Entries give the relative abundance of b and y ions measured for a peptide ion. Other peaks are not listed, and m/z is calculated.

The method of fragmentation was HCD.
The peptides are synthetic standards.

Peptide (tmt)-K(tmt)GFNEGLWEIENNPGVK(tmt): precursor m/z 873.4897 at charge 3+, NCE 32
315.213 (15.0) <y4^2+>
372.234 (1.0) <y5^2+>
376.276 (33.0) <y1>
396.263 (1.0) <b3^2+>
453.284 (4.0) <b4^2+>
475.344 (9.0) <y2>
517.805 (12.0) <b5^2+>
532.366 (17.0) <y3>
546.316 (25.0) <b6^2+>
587.428 (4.0) <b1>
602.858 (50.0) <b7^2+>
629.418 (98.0) <y4>
695.898 (34.0) <b8^2+>
743.461 (16.0) <y5>
760.419 (100.0) <b9^2+>
791.518 (2.0) <b3>
816.961 (28.0) <b10^2+>
857.504 (16.0) <y6>
881.482 (26.0) <b11^2+>
905.561 (3.0) <b4>
938.504 (17.0) <b12^2+>
986.547 (17.0) <y7>
988.010 (2.0) <y15^2+>
995.525 (16.0) <b13^2+>
1034.604 (4.0) <b5>
1072.562 (1.0) <b15^2+>
1091.625 (5.0) <b6>
1099.631 (8.0) <y8>
1204.709 (10.0) <b7>
1228.673 (4.0) <y9>
1390.788 (3.0) <b8>
1414.753 (2.0) <y10>
1519.831 (5.0) <b9>
1632.915 (1.0) <b10>

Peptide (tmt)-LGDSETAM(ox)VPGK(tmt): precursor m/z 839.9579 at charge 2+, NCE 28
343.254 (13.0) <b1>
376.276 (9.0) <y1>
400.276 (4.0) <b2>
433.297 (2.0) <y2>
515.303 (55.0) <b3>
530.350 (100.0) <y3>
602.335 (5.0) <b4>
629.418 (12.0) <y4>
731.377 (10.0) <b5>
776.454 (5.0) <y5>
847.491 (4.0) <y6>
903.462 (13.0) <b7>
948.539 (4.0) <y7>
1050.497 (13.0) <b8>
1149.566 (16.0) <b9>
1164.613 (12.0) <y9>

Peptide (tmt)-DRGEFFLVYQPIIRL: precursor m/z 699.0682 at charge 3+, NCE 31
288.203 (6.0) <y2>
306.216 (10.0) <y5^2+>
344.185 (12.0) <b4^2+>
401.287 (3.0) <y3>
417.719 (6.0) <b5^2+>
491.253 (25.0) <b6^2+>
514.371 (3.0) <y4>
547.795 (73.0) <b7^2+>
597.329 (92.0) <b8^2+>
611.424 (100.0) <y5>
678.861 (46.0) <b9^2+>
687.362 (13.0) <b4>
739.482 (29.0) <y6>
742.890 (66.0) <b10^2+>
847.959 (8.0) <b12^2+>
876.004 (5.0) <y14^2+>
902.546 (56.0) <y7>
981.499 (8.0) <b6>
1001.614 (20.0) <y8>
1094.583 (16.0) <b7>
1114.698 (7.0) <y9>
1193.652 (11.0) <b8>
1356.715 (7.0) <b9>
1484.774 (4.0) <b10>

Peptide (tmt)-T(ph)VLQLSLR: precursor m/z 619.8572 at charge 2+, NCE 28
175.119 (81.0) <y1>
288.203 (16.0) <y2>
375.235 (27.0) <y3>
411.184 (99.0) <b1>
488.319 (33.0) <y4>
510.253 (21.0) <b2>
616.378 (51.0) <y5>
623.337 (50.0) <b3>
729.462 (48.0) <y6>
751.395 (33.0) <b4>
828.530 (100.0) <y7>
864.479 (27.0) <b5>

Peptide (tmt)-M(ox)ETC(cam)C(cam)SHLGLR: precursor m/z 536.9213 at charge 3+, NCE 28
175.119 (31.0) <y1>
288.203 (6.0) <y2>
298.187 (46.0) <y5^2+>
341.703 (24.0) <y6^2+>
345.224 (95.0) <y3>
377.206 (5.0) <b1>
421.719 (20.0) <y7^2+>
458.309 (100.0) <y4>
501.734 (14.0) <y8^2+>
506.248 (28.0) <b2>
552.258 (26.0) <y9^2+>
576.228 (71.0) <b7^2+>
595.367 (71.0) <y5>
607.296 (31.0) <b3>
616.779 (5.0) <y10^2+>
632.770 (29.0) <b8^2+>
661.280 (22.0) <b9^2+>
682.399 (50.0) <y6>
717.823 (20.0) <b10^2+>
767.327 (21.0) <b4>
842.430 (28.0) <y7>
927.357 (7.0) <b5>
1002.461 (5.0) <y8>
1014.389 (15.0) <b6>

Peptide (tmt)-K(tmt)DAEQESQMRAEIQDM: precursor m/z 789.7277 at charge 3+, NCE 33
150.058 (21.4) <y1>
265.085 (19.0) <y2>
294.218 (9.5) <b1^2+>
351.731 (100.0) <b2^2+>
387.250 (11.9) <b3^2+>
393.144 (7.1) <y3>
451.771 (42.9) <b4^2+>
515.800 (26.2) <b5^2+>
580.322 (40.5) <b6^2+>
587.428 (7.1) <b1>
623.838 (14.3) <b7^2+>
687.867 (26.2) <b8^2+>
753.387 (9.5) <b9^2+>
831.438 (7.1) <b10^2+>
862.409 (4.8) <y7>
866.956 (4.8) <b11^2+>
902.535 (7.1) <b4>
931.478 (42.9) <b12^2+>
988.020 (23.8) <b13^2+>
993.449 (7.1) <y8>
1052.049 (16.7) <b14^2+>
1109.562 (11.9) <b15^2+>
1121.508 (4.8) <y9>
1208.540 (14.3) <y10>
1337.582 (7.1) <y11>
1665.721 (4.8) <y14>

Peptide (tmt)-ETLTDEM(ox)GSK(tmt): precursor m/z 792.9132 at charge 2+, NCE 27
359.213 (53.0) <b1>
376.276 (22.0) <y1>
460.260 (26.0) <b2>
463.308 (11.0) <y2>
520.329 (19.0) <y3>
573.345 (32.0) <b3>
613.810 (3.0) <y9^2+>
667.365 (15.0) <y4>
674.392 (19.0) <b4>
789.419 (100.0) <b5>
796.407 (64.0) <y5>
911.434 (8.0) <y6>
918.462 (17.0) <b6>
1012.482 (15.0) <y7>
1065.497 (4.0) <b7>
1125.566 (7.0) <y8>
1209.551 (6.0) <b9>
1226.614 (14.0) <y9>

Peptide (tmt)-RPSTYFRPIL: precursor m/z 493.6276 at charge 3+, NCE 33
132.102 (56.0) <y1>
193.639 (48.0) <b1^2+>
245.186 (8.0) <y2>
285.682 (16.0) <b3^2+>
336.206 (16.0) <b4^2+>
342.239 (28.0) <y3>
386.271 (20.0) <b1>
404.739 (8.0) <y6^2+>
417.737 (84.0) <b5^2+>
491.271 (76.0) <b6^2+>
498.340 (32.0) <y4>
547.306 (32.0) <y9^2+>
569.322 (40.0) <b7^2+>
645.408 (100.0) <y5>
808.472 (68.0) <y6>
834.467 (4.0) <b5>
909.519 (24.0) <y7>
996.551 (8.0) <y8>
1093.604 (20.0) <y9>

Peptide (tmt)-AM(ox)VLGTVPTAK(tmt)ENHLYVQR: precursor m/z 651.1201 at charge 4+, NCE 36
175.119 (8.0) <y1>
301.207 (3.0) <b1>
303.178 (2.0) <y2>
402.246 (2.0) <y3>
408.230 (2.0) <y6^2+>
448.243 (12.0) <b2>
465.251 (1.0) <y7^2+>
496.282 (1.0) <y10^3+>
547.311 (31.0) <b3>
562.316 (19.0) <y12^3+>
565.309 (11.0) <y4>
595.339 (2.0) <y13^3+>
660.395 (11.0) <b4>
678.393 (9.0) <y5>
708.401 (4.0) <y9^2+>
717.417 (13.0) <b5>
743.920 (6.0) <y10^2+>
794.444 (10.0) <y11^2+>
815.452 (6.0) <y6>
818.464 (20.0) <b6>
842.970 (100.0) <y12^2+>
892.504 (5.0) <y13^2+>
894.010 (2.0) <b13^2+>
917.533 (4.0) <b7>
929.495 (4.0) <y7>
943.028 (2.0) <y14^2+>
971.539 (10.0) <y15^2+>
1058.538 (2.0) <y8>

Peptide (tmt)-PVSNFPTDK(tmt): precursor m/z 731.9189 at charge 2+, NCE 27
376.276 (100.0) <y1>
689.403 (66.7) <y4>
774.435 (33.3) <b5>
1087.562 (66.7) <b8>

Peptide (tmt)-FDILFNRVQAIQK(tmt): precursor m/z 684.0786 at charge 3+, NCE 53
376.276 (23.0) <y1>
377.239 (12.0) <b1>
492.266 (100.0) <b2>
504.334 (13.0) <y2>
568.327 (2.0) <b7^2+>
605.350 (30.0) <b3>
617.418 (4.0) <y3>
718.434 (18.0) <b4>
816.514 (1.0) <y5>
837.499 (2.0) <y12^2+>
865.502 (4.0) <b5>
915.582 (2.0) <y6>
979.545 (2.0) <b6>

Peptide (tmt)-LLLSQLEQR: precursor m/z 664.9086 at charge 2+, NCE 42
175.119 (92.0) <y1>
303.178 (62.0) <y2>
343.254 (100.0) <b1>
432.220 (9.0) <y3>
456.338 (74.0) <b2>
545.304 (10.0) <y4>
569.422 (47.0) <b3>
656.454 (26.0) <b4>
673.363 (4.0) <y5>
760.395 (21.0) <y6>
784.513 (34.0) <b5>
873.479 (20.0) <y7>
897.597 (11.0) <b6>
986.563 (24.0) <y8>
1026.640 (8.0) <b7>

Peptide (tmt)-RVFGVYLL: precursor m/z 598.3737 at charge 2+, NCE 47
132.102 (20.0) <y1>
245.186 (16.0) <y2>
345.218 (100.0) <b4^2+>
386.271 (40.0) <b1>
394.753 (36.0) <b5^2+>
476.284 (11.0) <b6^2+>
485.340 (5.0) <b2>
632.408 (10.0) <b3>
689.430 (77.0) <b4>
788.498 (43.0) <b5>
951.561 (8.0) <b6>

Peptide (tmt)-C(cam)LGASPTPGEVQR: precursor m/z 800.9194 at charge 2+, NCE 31
175.119 (54.0) <y1>
303.178 (12.0) <y2>
390.201 (98.0) <b1>
402.246 (40.0) <y3>
503.285 (55.0) <b2>
531.289 (4.0) <y4>
560.306 (33.0) <b3>
588.310 (5.0) <y5>
631.344 (62.0) <b4>
685.363 (46.0) <y6>
718.376 (100.0) <b5>
786.410 (13.0) <y7>
883.463 (86.0) <y8>
916.476 (89.0) <b7>
970.495 (49.0) <y9>
1041.532 (24.0) <y10>
1070.550 (6.0) <b9>
1098.554 (85.0) <y11>
1199.593 (39.0) <b10>
1211.638 (67.0) <y12>
1298.661 (18.0) <b11>
1426.720 (23.0) <b12>